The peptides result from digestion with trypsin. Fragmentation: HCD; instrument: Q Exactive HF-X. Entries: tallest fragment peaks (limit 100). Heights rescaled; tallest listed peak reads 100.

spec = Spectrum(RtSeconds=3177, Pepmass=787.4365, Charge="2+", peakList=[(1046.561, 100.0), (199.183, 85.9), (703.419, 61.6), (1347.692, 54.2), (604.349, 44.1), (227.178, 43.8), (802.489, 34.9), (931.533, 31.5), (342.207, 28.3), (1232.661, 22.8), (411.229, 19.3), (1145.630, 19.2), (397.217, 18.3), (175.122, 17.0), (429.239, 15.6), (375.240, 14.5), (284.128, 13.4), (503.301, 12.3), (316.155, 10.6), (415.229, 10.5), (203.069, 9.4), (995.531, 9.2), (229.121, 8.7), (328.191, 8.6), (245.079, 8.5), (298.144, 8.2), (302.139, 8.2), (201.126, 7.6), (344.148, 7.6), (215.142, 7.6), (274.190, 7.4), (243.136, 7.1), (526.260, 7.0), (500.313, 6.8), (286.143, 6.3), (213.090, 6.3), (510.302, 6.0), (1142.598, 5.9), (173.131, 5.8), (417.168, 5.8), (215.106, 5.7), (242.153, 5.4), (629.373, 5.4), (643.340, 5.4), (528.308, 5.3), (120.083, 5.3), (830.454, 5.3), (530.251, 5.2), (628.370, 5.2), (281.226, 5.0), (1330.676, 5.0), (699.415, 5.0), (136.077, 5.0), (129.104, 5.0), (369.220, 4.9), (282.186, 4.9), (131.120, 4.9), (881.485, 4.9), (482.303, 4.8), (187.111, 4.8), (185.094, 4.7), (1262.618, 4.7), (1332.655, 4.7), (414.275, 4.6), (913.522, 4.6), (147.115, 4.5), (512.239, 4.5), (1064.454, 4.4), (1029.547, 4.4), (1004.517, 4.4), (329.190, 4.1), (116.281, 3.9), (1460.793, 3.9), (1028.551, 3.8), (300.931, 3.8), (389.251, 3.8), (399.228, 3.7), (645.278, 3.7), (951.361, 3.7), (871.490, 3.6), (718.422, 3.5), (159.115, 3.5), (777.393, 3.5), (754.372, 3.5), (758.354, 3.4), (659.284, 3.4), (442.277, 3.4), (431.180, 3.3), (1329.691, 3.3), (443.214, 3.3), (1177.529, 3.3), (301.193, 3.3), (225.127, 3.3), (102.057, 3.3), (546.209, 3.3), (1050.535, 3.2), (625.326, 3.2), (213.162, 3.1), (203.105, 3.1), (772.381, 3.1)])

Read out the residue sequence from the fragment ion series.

Precursor m/z 787.4365 at 2+ works out to 1572.858 Da neutral mass.

The y-ion series, read from the C-terminus, with a start of 19.018 (water plus a proton):
y1 175.122: +156.104 = R
y2 274.190: +99.068 = V
y3 375.240: +101.050 = T
y4 503.301: +128.061 = Q
y5 604.349: +101.048 = T
y6 703.419: +99.070 = V
y7 802.489: +99.070 = V
y8 931.533: +129.044 = E
y9 1046.561: +115.028 = D
y10 1145.630: +99.069 = V
y11 1232.661: +87.031 = S
y12 1347.692: +115.031 = D
Gap from the last y ion to MH+: 226.17 = possibly L/I + L/I

Reading from the N-terminal end, the b series starts at a proton (1.007):
b2 227.178: +226.171 = possibly L/I + L/I
b3 342.207: +115.029 = D
b4 429.239: +87.032 = S
b5 528.308: +99.069 = V
b6 643.340: +115.032 = D
b7 772.381: +129.041 = E

Putting the steps together: <gap 226.171>DSVDEVVTQTVR. This is not a full sequence.

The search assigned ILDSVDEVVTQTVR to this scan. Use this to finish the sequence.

IL weighs 226.168, for the gap of 226.171.
Whole peptide: calculated 1572.836 Da, measured 1572.858.

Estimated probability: 99%
Peak assignments: Imm-E = 102.057; int(SV-CO) = 159.115; int(VT-CO) = 173.131; y1 = 175.122; int(SV) = 187.111; a2 = 199.183; int(VT) = 201.126; int(DS) = 203.069; int(VD) = 215.106; b2 = 227.178; int(LD) = 229.121; int(DE) = 245.079; y2 = 274.190; int(DSV-H2O) = 284.128; int(LDS-H2O) = 298.144; int(DSV) = 302.139; int(LDS) = 316.155; int(EVV) = 328.191; b3 = 342.207; int(VDE) = 344.148; y3 = 375.240; b4-H2O = 411.229; int(DSVD) = 417.168; b4 = 429.239; int(SVDE) = 431.180; a5 = 500.313; y4 = 503.301; b5-H2O = 510.302; b5 = 528.308; y5 = 604.349; b6-H2O = 625.326; b6 = 643.340; y6 = 703.419; b7-H2O = 754.372; b7 = 772.381; y7 = 802.489; y8-H2O = 913.522; y8 = 931.533; y9-H2O = 1028.551; y9-H2O iso1 = 1029.547; y9 = 1046.561; y10 = 1145.630; y11 = 1232.661; y12-H2O = 1329.691; y12-NH3 = 1330.676; y12 = 1347.692